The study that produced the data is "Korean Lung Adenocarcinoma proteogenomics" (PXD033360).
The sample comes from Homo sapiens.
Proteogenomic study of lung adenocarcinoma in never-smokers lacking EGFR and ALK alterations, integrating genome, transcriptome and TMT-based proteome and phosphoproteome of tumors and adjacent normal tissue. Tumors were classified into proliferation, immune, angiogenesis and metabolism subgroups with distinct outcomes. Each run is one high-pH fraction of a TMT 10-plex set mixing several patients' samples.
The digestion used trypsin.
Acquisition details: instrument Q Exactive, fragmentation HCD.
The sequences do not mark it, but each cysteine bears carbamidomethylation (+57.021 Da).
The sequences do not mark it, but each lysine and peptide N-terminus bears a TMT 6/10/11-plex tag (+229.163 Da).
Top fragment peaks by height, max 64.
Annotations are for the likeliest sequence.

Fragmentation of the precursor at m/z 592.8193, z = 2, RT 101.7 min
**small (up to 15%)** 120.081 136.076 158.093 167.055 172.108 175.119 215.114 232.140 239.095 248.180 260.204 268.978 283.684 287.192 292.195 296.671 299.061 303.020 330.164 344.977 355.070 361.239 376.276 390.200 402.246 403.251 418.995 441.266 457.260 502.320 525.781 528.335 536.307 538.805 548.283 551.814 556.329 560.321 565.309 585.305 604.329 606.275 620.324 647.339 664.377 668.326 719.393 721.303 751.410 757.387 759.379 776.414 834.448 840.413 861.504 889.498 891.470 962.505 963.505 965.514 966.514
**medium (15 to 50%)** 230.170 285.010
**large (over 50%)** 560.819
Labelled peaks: y1 +R at 175.12 | y2 +G at 232.14 | y4 +GL at 402.25 | y5 +Y at 565.31 | y6 +V at 664.38 | y7 +S at 751.41 | b1 +G at 287.19 | b4 +M(+15.99)SV at 620.32 | b6 +YG at 840.41 | y1-NH3 at 158.09 | y2-NH3 at 215.11 | y5-NH3 at 548.28 | y8-CH4SO at 834.45 | b3-CH4SO at 457.26 | b4-CH4SO at 556.33 | b5-CH4SO at 719.39 | b6-CH4SO at 776.41 | b7-CH4SO at 889.50 | precursor-CH4SO++ at 560.82 | imm Y at 136.08 | tag ion at 230.17
What it could be: {"GM(+15.99)SVYGLGR": "90%"}
Elemental formula: C48[13C]4H86N13[15N]O15S; Calculated monoisotopic mass: 1183.6222 Da; Precursor error: +1.5 ppm; Bonds covered: 8 of 8; Protein: Calponin-3 (CNN3, Q15417)